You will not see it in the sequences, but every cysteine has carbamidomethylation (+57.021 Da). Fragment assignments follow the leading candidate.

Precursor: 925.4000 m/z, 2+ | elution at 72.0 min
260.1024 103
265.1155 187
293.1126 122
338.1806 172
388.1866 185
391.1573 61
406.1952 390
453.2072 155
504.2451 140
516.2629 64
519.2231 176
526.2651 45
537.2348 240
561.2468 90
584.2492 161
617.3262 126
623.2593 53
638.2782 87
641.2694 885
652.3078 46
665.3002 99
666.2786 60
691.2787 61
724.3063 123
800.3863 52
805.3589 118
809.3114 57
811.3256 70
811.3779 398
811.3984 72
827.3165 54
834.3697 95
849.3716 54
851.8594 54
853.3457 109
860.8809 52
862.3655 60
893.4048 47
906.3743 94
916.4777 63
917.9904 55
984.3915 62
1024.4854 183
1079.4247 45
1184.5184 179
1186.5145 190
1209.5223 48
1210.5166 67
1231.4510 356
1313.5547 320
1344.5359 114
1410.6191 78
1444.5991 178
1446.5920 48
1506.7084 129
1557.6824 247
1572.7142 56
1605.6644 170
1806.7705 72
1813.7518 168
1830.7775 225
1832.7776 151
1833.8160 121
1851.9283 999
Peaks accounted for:
m/z 338.18: y2+
m/z 453.21: y3+
m/z 584.25: y4+
m/z 641.27: y5+
m/z 811.38: y7+
m/z 1024.49: y9+
m/z 1184.52: y10+
m/z 1313.55: y11+
m/z 1444.60: y12+
m/z 1557.68: y13+
m/z 860.88: y14++
m/z 293.11: b2+
m/z 406.20: b3+
m/z 537.23: b4+
m/z 666.28: b5+
m/z 1209.52: b10+
m/z 623.26: y5-H2O+
m/z 388.19: b3-H2O+
m/z 519.22: b4-H2O+
m/z 1079.42: b9-NH3+
m/z 265.12: a2+
m/z 1210.52: b10+ isotope
Match: EYLMECVNGIGMDYR
How sure: confident
PTMs: only the fixed ones; Elemental formula: C78H120N20O26S3; Calculated monoisotopic mass: 1848.7845 Da; Error: +0.5 ppm; Explained intensity: 47%; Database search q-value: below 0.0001

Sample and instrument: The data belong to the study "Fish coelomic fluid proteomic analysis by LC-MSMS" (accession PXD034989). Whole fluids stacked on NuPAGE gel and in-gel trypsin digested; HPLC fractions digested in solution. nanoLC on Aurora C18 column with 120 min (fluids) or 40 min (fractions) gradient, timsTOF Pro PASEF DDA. Protease for the digest: trypsin. Instrument = timsTOF Pro.